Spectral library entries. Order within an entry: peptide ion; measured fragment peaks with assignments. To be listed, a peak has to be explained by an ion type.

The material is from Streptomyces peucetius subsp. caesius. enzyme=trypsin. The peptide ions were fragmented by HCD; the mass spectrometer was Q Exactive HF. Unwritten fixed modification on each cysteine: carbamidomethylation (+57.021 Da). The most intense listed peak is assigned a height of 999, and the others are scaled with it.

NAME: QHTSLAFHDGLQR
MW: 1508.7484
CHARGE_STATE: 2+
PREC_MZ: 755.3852
110.072(334) = immonium H
120.081(63) = immonium F
158.093(91) = y1-17
175.119(411) = y1
221.103(318) = internal HT-18
239.114(99) = internal HT
248.115(500) = b2-18
249.098(759) = b2-17
266.125(306) = b2
303.177(87) = y2
326.146(67) = internal HTS
349.163(72) = b3-18
350.146(301) = b3-17
437.181(174) = b4-17
439.231(70) = internal HTSL
473.284(999) = y4
550.263(89) = b5-17
588.308(214) = y5
620.317(76) = b6-18
621.302(114) = b6-17
682.357(103) = y12-18^2+
691.350(75) = y12^2+
725.372(394) = y6
746.377(274) = p-18^2+
746.874(375) = p-17^2+
855.414(59) = y7-17
872.439(530) = y7
943.475(653) = y8
1019.464(56) = b9-18
1056.556(204) = y9
1143.587(378) = y10
1226.626(102) = y11-18
1227.635(106) = y11-18 isotope
1244.642(630) = y11
How sure: firm

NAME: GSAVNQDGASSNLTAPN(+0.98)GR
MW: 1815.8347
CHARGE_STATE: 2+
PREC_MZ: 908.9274
158.092(33) = y1-17
175.119(90) = y1
198.088(306) = b3-18
216.099(175) = b3
232.140(918) = y2
243.109(74) = internal NQ
287.171(131) = a4
315.165(91) = b4
329.156(76) = y3-18
330.142(54) = y3-17
347.168(263) = y3
358.136(40) = internal NQD
412.179(43) = b5-17
426.207(46) = y4-18
427.200(43) = y4-17
444.221(999) = y4
515.260(219) = y5
540.239(48) = b6-17
616.306(185) = y6
729.391(84) = y7
843.431(47) = y8
930.462(145) = y9
1017.495(270) = y10
1088.526(91) = y11
1127.547(34) = y12-18
1145.558(334) = y12
1260.588(290) = y13
1371.611(87) = y14-17
1388.629(67) = y14
1485.673(45) = y15-17
1502.696(179) = y15
How sure: firm

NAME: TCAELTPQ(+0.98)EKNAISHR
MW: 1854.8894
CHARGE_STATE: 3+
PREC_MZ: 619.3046
157.134(88) = internal AI-28
158.092(97) = y1-17
171.113(120) = internal TP-28
173.093(159) = internal AE-28
175.119(770) = y1
185.128(104) = internal AI
199.107(91) = internal TP
201.088(400) = internal AE
204.081(136) = internal CA-28
215.139(263) = internal LT
227.103(164) = internal PQ(+0.98)
232.076(87) = internal CA
234.091(193) = a2
262.086(459) = b2
314.171(152) = internal AEL
333.119(138) = b3
356.146(179) = internal PQ(+0.98)E
361.117(164) = internal CAE
399.212(272) = y3
415.217(77) = internal AELT
462.166(84) = b4
512.293(168) = y4
581.803(111) = y10-18^2+
583.332(231) = y5
590.808(999) = y10^2+
641.332(238) = y11^2+
697.371(405) = y6
753.390(80) = y13-18^2+
797.920(265) = y14^2+
825.477(296) = y7
954.498(266) = y8
1083.553(155) = y9
1180.605(999) = y10
1281.653(107) = y11
How sure: good

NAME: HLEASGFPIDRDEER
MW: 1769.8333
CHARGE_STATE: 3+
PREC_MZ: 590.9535
175.119(500) = y1
223.155(999) = a2
251.150(837) = b2
304.162(507) = y2
352.669(246) = y5^2+
362.182(277) = b3-18
433.204(250) = y3
515.258(138) = y8^2+
595.285(90) = b6
696.330(235) = y12^2+
752.344(109) = y13-17^2+
760.854(538) = y13^2+
817.397(577) = y14^2+
1012.463(203) = y8-17
How sure: firm

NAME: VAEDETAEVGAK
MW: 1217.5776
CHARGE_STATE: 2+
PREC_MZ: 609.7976
102.055(180) = immonium E
129.102(240) = y1-18
130.086(114) = y1-17
143.118(999) = a2
145.096(79) = internal TA-28
147.113(193) = y1
155.081(89) = internal TA-18
171.113(845) = b2
173.092(221) = internal TA
201.087(246) = internal AE
227.066(106) = internal ED-18
245.078(132) = internal ED
275.172(448) = y3
316.113(81) = internal AED
374.239(363) = y4
503.281(191) = y5
574.318(291) = y6
675.367(324) = y7
804.405(208) = y8
919.435(295) = y9
1048.474(311) = y10
1119.517(219) = y11
How sure: firm

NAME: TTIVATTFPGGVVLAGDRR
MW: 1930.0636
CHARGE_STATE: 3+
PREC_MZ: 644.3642
171.114(92) = internal VA
175.106(128) = a2
175.120(277) = y1
185.092(627) = b2-18
185.165(265) = internal IV-28
203.103(413) = b2
212.103(100) = internal PGG
213.160(168) = internal IV
298.176(783) = b3-18
311.172(159) = internal PGGV
313.211(134) = y2-18
316.186(160) = b3
331.221(743) = y2
403.196(83) = internal TFPG
447.223(189) = internal TTFP
548.817(452) = y11^2+
622.348(286) = y12^2+
672.873(221) = y13^2+
714.884(82) = y14-17^2+
723.399(430) = y14^2+
749.909(210) = y15-18^2+
758.915(999) = y15^2+
799.441(149) = y16-18^2+
808.455(637) = y16^2+
864.988(112) = y17^2+
1078.613(133) = y11-18
1079.598(213) = y11-17
1096.619(183) = y11
How sure: firm